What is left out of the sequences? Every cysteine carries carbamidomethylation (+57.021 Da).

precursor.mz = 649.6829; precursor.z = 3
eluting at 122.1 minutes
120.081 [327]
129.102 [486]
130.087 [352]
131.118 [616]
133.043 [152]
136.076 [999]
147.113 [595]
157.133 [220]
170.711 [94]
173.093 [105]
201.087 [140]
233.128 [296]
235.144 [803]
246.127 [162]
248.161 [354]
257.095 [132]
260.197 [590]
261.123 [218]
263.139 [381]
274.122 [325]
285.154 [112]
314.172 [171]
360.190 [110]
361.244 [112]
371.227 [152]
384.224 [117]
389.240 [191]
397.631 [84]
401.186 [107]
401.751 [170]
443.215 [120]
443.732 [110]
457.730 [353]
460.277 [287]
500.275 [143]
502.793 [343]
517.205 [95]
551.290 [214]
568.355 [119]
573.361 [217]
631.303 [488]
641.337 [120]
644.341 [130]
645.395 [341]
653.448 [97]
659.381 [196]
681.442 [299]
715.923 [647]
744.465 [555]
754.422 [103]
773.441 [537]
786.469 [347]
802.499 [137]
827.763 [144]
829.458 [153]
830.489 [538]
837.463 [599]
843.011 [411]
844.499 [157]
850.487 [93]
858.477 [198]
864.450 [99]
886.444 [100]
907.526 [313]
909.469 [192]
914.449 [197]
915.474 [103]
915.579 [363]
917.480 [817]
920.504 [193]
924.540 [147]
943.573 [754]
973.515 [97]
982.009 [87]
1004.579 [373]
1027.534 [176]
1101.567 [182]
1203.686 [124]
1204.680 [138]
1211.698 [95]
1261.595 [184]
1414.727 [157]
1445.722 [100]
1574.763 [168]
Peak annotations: 147.113 -> y1 +K; 260.197 -> y2 +L; 389.240 -> y3 +E; 460.277 -> y4 +A; 573.361 -> y5 +I; 773.441 -> y7 +AE; 920.504 -> y8 +F; 659.381 -> y11^2+ +RQL; 715.923 -> y12^2+ +I; 837.463 -> y14^2+ +QD; 917.480 -> y15^2+ +C; 274.122 -> b2 +IC; 517.205 -> b4 +QD; 914.449 -> b7 +IRQ; 457.730 -> b7^2+; 1027.534 -> b8 +L; 129.102 -> y1-H2O; 130.087 -> y1-NH3; 371.227 -> y3-H2O; 246.127 -> a2; 314.172 -> AEI internal; 443.215 -> EIAE internal; 120.081 -> immonium F; 133.043 -> immonium C(cam)
Top candidate: ICQDIRQLFAEIAELK
Conf.: very high
Mods: only the fixed ones
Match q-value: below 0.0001
Precursor neutral mass: 1946.027 Da

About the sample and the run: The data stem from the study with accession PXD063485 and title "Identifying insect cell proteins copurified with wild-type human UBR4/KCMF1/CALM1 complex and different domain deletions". Taxonomy: Trichoplusia ni. Recorded for this sample: strain: High Five cells; material: purified recombinant human UBR4/KCMF1/CALM1 complex with copurified insect proteins; extract: HisTrap affinity and size-exclusion purification. The sample was digested using trypsin. Instrument = Orbitrap Exploris 480; fragmentation = HCD.